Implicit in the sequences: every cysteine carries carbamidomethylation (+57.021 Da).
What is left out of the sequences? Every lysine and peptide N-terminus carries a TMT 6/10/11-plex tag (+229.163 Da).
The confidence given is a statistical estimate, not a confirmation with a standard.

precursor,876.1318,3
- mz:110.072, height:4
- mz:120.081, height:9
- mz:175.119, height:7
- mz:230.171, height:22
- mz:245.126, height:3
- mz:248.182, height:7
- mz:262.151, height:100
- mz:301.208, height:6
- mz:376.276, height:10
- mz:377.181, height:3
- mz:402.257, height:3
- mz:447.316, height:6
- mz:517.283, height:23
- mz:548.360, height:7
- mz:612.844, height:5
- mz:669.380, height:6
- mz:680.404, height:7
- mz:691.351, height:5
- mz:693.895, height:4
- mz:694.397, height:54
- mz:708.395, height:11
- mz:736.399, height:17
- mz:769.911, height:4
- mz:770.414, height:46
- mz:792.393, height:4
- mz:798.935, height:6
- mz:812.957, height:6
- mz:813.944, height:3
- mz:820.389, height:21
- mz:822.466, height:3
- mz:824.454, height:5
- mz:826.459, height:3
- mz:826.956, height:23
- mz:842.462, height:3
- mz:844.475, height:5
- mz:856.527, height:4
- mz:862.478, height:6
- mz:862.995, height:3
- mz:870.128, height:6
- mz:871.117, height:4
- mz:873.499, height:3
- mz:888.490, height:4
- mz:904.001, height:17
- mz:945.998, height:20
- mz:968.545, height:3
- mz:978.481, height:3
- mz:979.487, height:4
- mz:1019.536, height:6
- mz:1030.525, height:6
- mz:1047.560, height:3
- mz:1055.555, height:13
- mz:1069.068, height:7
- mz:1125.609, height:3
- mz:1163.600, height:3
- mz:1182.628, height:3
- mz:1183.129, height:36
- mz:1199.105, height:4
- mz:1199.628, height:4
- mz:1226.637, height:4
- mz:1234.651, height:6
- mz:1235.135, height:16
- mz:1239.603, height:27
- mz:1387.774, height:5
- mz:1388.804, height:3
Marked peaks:
y1 +R 175.12
y2 +S 262.15
y3 +D 377.18
y6 +FVI 736.40
y8 +QD 979.49
y10 +PY 1239.60
y11++ +K 798.94
y13++ +PL 904.00
y16++ +SSE 1055.56
y18++ +TD 1163.60
b1 +A 301.21
b2 +T 402.26
b3 +D 517.28
b5 +SS 691.35
b6 +E 820.39
b8 +PL 1030.53
b9 +K 1387.77
b9++ 694.40
b11++ +PY 824.45
b12++ +Q 888.49
b13++ +D 946.00
b14++ +F 1019.54
b15++ +V 1069.07
b16++ +I 1125.61
b17++ +D 1183.13
b18++ +S 1226.64
y2-NH3 245.13
a6 792.39
p-H2O+++ 870.13
Imm-F 120.08
cleaved tag 230.17
Best match: ATDSSEPLKPYQDFVIDSR - confident, 99%
Mods: only the fixed ones; Formula: C111[13C]8H186N26[15N]2O38; Calculated monoisotopic mass: 2625.3692 Da; Mass error: +1.7 ppm; Matched intensity: 67%; Cleavages seen: 15 of 18; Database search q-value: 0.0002; Neutral mass: 2625.374 Da; Order not shown by the fragments: P7-L8, P10-Y11

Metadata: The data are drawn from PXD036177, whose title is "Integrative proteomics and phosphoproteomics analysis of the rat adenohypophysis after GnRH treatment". The sample was taken from Rattus norvegicus. The sample: material: adenohypophysis; multiplexed conditions: negative control and GnRH (gonadorelin) treated. The protease used was trypsin. Which instrument and fragmentation? Q Exactive HF and HCD.